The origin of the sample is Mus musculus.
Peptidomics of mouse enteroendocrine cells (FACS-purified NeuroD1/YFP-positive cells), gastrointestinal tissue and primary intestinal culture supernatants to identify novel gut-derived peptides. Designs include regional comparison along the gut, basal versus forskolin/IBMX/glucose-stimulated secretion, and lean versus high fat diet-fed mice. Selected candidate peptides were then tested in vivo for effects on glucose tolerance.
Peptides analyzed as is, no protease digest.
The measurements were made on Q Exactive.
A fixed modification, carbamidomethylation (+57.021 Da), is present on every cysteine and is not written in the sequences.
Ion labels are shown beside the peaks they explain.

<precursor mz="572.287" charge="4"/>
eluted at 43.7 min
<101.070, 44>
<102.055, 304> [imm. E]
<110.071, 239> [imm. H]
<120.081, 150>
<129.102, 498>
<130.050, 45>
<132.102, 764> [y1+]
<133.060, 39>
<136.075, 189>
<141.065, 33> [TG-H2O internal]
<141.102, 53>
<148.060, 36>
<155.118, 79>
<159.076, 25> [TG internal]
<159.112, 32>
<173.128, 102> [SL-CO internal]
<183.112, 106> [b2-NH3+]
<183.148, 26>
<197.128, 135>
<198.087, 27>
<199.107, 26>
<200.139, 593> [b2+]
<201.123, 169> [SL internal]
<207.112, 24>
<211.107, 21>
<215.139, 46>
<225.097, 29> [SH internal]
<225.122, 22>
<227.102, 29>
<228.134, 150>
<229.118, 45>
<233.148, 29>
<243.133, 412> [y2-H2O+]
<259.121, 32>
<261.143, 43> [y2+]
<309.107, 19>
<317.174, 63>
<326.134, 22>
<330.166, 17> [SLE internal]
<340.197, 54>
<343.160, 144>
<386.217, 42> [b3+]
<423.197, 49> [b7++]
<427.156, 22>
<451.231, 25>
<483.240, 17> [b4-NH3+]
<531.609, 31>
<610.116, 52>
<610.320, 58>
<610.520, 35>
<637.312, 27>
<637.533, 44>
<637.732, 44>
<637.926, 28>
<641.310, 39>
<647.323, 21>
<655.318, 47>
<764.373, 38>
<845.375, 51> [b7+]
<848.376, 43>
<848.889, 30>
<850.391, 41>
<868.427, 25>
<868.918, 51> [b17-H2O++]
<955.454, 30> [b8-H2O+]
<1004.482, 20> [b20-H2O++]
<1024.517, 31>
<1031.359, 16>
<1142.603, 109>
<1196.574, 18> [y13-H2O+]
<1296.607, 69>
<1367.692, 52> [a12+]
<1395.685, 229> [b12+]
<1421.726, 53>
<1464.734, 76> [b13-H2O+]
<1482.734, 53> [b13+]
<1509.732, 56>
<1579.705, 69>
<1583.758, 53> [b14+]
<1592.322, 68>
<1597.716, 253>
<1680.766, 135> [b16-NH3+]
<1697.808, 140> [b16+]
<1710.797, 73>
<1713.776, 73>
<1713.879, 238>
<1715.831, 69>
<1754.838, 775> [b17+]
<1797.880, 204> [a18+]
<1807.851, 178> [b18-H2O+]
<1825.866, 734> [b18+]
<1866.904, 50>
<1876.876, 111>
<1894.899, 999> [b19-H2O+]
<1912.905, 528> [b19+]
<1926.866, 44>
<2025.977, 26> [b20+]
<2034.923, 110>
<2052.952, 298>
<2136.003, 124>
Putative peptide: AKWNTEDKVSHVSTGGGASLEL [99%]
Mods: none | Bond coverage: 12 of 21 | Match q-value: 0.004 | Protein match: Phosphoglycerate kinase 1 (Pgk1, P09411) | Taxon: Mus musculus | Neutral mass: 2285.119 Da